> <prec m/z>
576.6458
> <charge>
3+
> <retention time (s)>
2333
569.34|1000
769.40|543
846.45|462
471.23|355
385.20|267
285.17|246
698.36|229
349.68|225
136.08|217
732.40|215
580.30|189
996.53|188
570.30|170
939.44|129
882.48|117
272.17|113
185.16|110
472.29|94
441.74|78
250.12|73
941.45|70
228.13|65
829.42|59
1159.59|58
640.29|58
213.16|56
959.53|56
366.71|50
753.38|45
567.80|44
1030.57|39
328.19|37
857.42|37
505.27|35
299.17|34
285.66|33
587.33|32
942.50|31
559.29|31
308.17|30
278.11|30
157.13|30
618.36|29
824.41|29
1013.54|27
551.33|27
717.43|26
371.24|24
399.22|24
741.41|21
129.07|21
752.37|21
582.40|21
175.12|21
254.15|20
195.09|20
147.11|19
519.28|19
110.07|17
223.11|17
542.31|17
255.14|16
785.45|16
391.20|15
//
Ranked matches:
#1 HGIYVQAINYPTVPR, probability 99%
PTMs: none
Chemical formula: C80H122N22O21
Calculated mass: 1726.9155 Da
Mass error: +0.0 ppm
Backbone bonds with an ion: 13 of 14
Neutral mass: 1726.916 Da
Residues the ladder does not order: H1-G2
Fragment annotation: 175.12 is y1, 272.17 is y2, 371.24 is y3, 472.29 is y4, 569.34 is y5, 285.17 is y5^2+, 732.40 is y6, 366.71 is y6^2+, 846.45 is y7, 959.53 is y8, 1030.57 is y9, 195.09 is b2, 308.17 is b3, 471.23 is b4, 570.30 is b5, 285.66 is b5^2+, 698.36 is b6, 349.68 is b6^2+, 769.40 is b7, 385.20 is b7^2+, 882.48 is b8, 441.74 is b8^2+, 996.53 is b9, 1159.59 is b10, 580.30 is b10^2+, 255.14 is y2-17, 228.13 is y4-17^2+, 551.33 is y5-18, 829.42 is y7-17, 942.50 is y8-17, 1013.54 is y9-17, 752.37 is b7-17, 542.31 is a5, 741.41 is a7, 250.12 is internal NY-28, 278.11 is internal NY, 299.17 is internal VQA, 391.20 is internal YVQ, 110.07 is H immonium, 136.08 is Y immonium

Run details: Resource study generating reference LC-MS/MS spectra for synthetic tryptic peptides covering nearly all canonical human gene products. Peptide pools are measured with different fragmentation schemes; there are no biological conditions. The sample: run type: standard. Fragmented using HCD. Origin: chemical peptide synthesis.